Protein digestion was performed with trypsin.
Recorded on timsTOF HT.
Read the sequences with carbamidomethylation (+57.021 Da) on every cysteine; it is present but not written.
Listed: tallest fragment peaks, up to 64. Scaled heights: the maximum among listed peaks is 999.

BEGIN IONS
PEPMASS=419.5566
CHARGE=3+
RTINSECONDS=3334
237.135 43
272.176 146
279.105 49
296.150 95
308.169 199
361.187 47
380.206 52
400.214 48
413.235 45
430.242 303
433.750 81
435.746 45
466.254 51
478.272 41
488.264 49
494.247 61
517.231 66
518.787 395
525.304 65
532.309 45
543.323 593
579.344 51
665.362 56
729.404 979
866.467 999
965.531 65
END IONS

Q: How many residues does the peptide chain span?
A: 11 amino acid residues.

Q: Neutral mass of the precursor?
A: Evaluating 3 × (m/z − 1.00728) gives 1255.648 Da.

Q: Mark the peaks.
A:
272.176 y2
430.242 y4
543.323 y5
729.404 y6
866.467 y7
965.531 y8
518.787 y9²⁺
525.304 y5-H2O
237.135 int. VH

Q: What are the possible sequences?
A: GYAVHWLGTPR (confidence 99%)